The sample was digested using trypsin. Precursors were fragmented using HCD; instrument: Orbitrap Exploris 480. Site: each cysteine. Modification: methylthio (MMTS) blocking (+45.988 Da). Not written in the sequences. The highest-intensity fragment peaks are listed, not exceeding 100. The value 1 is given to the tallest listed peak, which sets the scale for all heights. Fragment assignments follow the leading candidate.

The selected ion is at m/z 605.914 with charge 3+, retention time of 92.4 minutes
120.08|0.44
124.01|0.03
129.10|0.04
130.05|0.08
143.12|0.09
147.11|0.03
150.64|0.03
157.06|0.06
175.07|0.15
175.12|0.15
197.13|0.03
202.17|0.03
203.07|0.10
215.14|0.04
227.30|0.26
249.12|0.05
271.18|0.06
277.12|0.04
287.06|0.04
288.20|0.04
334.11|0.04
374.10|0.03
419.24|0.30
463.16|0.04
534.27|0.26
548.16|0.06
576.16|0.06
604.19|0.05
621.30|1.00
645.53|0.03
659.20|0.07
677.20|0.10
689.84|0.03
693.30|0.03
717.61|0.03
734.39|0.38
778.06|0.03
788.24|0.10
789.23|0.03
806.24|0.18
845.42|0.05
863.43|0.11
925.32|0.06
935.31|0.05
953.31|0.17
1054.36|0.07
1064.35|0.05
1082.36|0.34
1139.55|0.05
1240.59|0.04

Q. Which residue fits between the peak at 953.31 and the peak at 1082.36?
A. For a gap of 129.05, the match is glutamate (E), with residue mass 129.04.

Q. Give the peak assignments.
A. [(175.12, "y1 +R"), (288.20, "y2 +L"), (419.24, "y3 +M"), (534.27, "y4 +D"), (621.30, "y5 +S"), (734.39, "y6 +I"), (863.43, "y7 +E"), (1139.55, "y9 +EF"), (1240.59, "y10 +T"), (203.07, "b2 +DS"), (576.16, "b5 +SCH"), (677.20, "b6 +T"), (806.24, "b7 +E"), (953.31, "b8 +F"), (1082.36, "b9 +E"), (271.18, "y2-NH3"), (845.42, "y7-H2O"), (659.20, "b6-H2O"), (788.24, "b7-H2O"), (935.31, "b8-H2O"), (1064.35, "b9-H2O"), (175.07, "a2"), (548.16, "a5"), (925.32, "a8"), (1054.36, "a9"), (249.12, "internal EF-CO"), (277.12, "internal EF"), (287.06, "internal CH"), (334.11, "internal SDM"), (374.10, "internal SCH"), (120.08, "F immonium")]

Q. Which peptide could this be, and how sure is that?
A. DSSCHTEFEISDMLR [99%]

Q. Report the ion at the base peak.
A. The ion y5 accounts for m/z 621.30: the last 5 residues (SDMLR), charge 1+.

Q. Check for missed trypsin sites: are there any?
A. It has none.

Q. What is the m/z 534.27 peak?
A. The peak at m/z 534.27 is y4: the last 4 residues (DMLR), charge 1+.

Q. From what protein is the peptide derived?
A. Glutamate decarboxylase 1 (GAD1, Q42521), residues 382 to 396 (shared; other genes: 2).